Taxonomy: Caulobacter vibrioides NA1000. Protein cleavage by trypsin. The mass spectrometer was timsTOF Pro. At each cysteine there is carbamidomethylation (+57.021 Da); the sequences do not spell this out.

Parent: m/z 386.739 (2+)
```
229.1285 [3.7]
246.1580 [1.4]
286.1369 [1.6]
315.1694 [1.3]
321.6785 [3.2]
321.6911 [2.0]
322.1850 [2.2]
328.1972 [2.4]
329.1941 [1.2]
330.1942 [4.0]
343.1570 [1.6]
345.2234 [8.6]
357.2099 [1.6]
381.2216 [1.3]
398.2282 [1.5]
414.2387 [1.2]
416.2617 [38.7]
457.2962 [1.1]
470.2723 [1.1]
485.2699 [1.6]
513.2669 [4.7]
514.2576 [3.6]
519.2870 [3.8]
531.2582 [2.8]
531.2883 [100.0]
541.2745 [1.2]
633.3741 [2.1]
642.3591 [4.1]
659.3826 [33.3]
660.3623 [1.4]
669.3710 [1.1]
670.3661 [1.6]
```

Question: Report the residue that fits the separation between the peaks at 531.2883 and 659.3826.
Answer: Here the gap is 128.0943, a match for lysine (K) with its residue mass of 128.0950.

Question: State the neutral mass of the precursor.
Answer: Applying (m/z − 1.00728) × 2 yields 771.463 Da.

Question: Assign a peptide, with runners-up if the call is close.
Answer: IKDAVAR 0.99

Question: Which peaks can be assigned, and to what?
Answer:
- 229.1285: y2-NH3+
- 246.1580: y2+
- 286.1369: int(DAV)
- 321.6785: y6-NH3++
- 328.1972: y3-NH3+
- 330.1942: y6++
- 345.2234: y3+
- 357.2099: b3+
- 416.2617: y4+
- 514.2576: y5-NH3+
- 531.2883: y5+
- 642.3591: y6-NH3+
- 659.3826: y6+

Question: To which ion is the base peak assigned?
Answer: Assignment for m/z 531.2883: y5+, i.e. the last 5 residues (DAVAR), charge 1+.

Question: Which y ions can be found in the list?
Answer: y2, y3, y4, y5 and y6.

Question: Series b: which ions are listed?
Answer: b3.

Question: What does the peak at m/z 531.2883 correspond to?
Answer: m/z 531.2883 is y5+: the last 5 residues (DAVAR), charge 1+.